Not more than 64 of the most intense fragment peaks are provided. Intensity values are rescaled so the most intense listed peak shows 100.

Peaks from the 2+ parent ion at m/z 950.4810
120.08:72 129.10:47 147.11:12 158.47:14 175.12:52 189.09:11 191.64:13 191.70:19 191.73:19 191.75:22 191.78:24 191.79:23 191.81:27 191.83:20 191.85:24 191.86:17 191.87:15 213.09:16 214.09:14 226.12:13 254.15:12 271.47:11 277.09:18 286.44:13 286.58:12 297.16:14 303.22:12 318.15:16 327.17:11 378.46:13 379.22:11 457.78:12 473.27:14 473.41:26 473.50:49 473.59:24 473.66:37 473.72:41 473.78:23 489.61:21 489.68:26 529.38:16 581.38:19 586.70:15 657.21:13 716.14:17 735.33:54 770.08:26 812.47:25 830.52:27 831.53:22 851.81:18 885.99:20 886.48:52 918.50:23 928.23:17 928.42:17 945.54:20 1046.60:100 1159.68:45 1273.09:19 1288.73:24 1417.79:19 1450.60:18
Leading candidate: STFM[+15.9949]EELTDTAEIIRK (0.99)
Mods: oxidation on M4 | Molecular formula: C81H134N20O30S | Calculated monoisotopic mass: 1898.9295 Da | Precursor error: +9.4 ppm | Cleavages seen: 9 of 15 | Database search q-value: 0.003 | Taxon: Homo sapiens | Precursor neutral mass: 1898.947 Da
Ions assigned: 120.08 = immonium F | 129.10 = y1-H2O | 147.11 = y1 | 189.09 = b2 | 303.22 = y2 | 318.15 = b3-H2O | 473.27 = y8²⁺ | 529.38 = y4 | 830.52 = y7 | 945.54 = y8 | 1046.60 = y9 | 1159.68 = y10 | 1288.73 = y11

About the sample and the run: Species sampled: Homo sapiens. The sample: strain: HEK293T; material: cells; treatment: untreated; extract: tandem affinity purification (streptavidin and S-protein beads). The proteins were cleaved with trypsin. Spectra from Q Exactive, fragmentation method HCD.